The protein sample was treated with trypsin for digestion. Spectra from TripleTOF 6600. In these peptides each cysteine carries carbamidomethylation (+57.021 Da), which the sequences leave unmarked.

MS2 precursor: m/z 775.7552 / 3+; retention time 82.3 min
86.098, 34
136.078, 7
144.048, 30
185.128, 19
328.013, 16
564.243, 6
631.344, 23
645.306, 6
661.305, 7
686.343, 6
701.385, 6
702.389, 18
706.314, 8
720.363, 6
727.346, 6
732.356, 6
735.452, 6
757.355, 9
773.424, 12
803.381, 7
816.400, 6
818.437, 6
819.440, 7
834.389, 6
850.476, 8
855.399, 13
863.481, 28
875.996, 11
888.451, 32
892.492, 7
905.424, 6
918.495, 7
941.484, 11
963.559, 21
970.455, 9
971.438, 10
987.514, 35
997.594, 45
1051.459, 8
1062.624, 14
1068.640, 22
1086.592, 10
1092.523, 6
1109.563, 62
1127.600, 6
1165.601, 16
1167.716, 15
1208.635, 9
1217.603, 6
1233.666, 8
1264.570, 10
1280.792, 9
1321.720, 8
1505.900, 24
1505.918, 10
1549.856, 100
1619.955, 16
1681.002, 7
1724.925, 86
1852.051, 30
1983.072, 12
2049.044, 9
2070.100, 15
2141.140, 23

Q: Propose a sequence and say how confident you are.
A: LAASMTMNPQLVAPIAKGDVIGK
Probability: 99%

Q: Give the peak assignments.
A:
ion	m/z
immonium L/I	86.098
b2	185.128
y17++	875.996
y10	997.594
y11	1068.640
y12	1167.716
y13	1280.792
y15	1505.900
y16	1619.955
y18	1852.051
y19	1983.072
y20	2070.100
y21	2141.140

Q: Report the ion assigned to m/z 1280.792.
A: m/z 1280.792 = y13; the last 13 residues (LVAPIAKGDVIGK), charge 1+.